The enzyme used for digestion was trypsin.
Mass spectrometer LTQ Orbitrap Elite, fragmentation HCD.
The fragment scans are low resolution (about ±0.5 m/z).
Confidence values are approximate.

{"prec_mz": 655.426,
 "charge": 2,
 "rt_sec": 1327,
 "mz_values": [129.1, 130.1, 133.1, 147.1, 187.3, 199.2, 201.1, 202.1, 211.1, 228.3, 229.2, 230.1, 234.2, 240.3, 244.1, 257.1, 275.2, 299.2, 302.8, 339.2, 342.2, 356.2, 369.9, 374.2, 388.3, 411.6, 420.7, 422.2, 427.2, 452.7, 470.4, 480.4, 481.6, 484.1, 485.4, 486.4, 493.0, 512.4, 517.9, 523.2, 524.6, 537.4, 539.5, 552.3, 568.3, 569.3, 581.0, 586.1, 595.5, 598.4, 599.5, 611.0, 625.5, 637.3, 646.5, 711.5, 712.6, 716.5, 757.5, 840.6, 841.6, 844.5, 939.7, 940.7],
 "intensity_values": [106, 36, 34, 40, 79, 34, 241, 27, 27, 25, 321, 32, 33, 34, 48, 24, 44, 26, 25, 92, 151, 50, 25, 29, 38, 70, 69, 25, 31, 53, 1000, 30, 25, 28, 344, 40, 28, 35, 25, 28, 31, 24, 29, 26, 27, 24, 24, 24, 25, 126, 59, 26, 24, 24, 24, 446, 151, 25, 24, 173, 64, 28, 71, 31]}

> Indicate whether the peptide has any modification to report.
No, nothing to report.

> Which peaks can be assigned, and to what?
y1 +K: 147.1
y7: 840.6
b3 +IID: 342.2
b4 +K: 470.4
b5 +K: 598.4
b6 +L: 711.5
y1-H2O: 129.1
a2: 199.2
y7 isotope: 841.6

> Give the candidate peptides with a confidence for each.
IIDKKLLPIEK
Certainty: 95%

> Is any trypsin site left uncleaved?
Cleavage did not occur after K4 and K5; the total is 2.

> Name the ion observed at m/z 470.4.
At m/z 470.4: b4, corresponding to the first 4 residues (IIDK), charge 1+.

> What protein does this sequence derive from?
Plasmid maintenance system antidote protein, XRE family (Ccel_1150, B8I007, Ruminiclostridium cellulolyticum), residues 121 to 131.